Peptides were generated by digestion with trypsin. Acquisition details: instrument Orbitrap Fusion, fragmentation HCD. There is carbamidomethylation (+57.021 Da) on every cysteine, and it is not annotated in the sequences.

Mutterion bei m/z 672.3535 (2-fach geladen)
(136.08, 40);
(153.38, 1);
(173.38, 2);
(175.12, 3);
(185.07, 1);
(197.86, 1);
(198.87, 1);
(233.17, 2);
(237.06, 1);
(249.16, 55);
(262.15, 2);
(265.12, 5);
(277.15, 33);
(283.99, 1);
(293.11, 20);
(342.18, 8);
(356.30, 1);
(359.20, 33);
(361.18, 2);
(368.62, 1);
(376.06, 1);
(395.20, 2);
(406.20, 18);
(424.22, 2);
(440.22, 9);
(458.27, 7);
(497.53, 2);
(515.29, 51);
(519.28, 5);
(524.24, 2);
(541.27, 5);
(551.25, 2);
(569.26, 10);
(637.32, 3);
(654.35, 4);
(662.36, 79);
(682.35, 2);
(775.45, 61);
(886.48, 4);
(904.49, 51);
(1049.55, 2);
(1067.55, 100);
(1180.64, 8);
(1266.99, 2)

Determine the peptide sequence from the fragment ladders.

The neutral mass of the precursor (m/z 672.3535, 2+) is 1342.692 Da.

y series | from C-terminus | start H2O + H+ (19.018):
y1 175.12: +156.10 = R
y2 262.15: +87.03 = S
y3 359.20: +97.05 = P
y4 458.27: +99.07 = V
y5 515.29: +57.02 = G
y6 662.36: +147.07 = F
y7 775.45: +113.09 = L/I
y8 904.49: +129.04 = E
y9 1067.55: +163.06 = Y
y10 1180.64: +113.09 = L/I
Gap between the last y ion and the whole peptide (MH+): 163.06 = Y

Beginning at a proton (1.007), read the b ions from the N-terminus:
b2 277.15: +276.14 = possibly L/I + Y
b3 440.22: +163.07 = Y
b4 569.26: +129.04 = E
b5 682.35: +113.09 = L/I

The match is the peptide YLYELFGVPSR. Its calculated mass is 1342.692 Da. The steps do not tell L from I, so the letters chosen there are not shown by the ladders.

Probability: 0.99
Ions assigned: 175.12 is y1 +R, 262.15 is y2 +S, 359.20 is y3 +P, 458.27 is y4 +V, 515.29 is y5 +G, 662.36 is y6 +F, 775.45 is y7 +L, 904.49 is y8 +E, 1067.55 is y9 +Y, 1180.64 is y10 +L, 277.15 is b2 +YL, 440.22 is b3 +Y, 569.26 is b4 +E, 682.35 is b5 +L, 342.18 is y3-NH3, 886.48 is y8-H2O, 551.25 is b4-H2O, 249.16 is a2, 541.27 is a4, 654.35 is a5, 265.12 is internal YE-CO, 293.11 is internal YE, 406.20 is internal LYE, 136.08 is imm. Y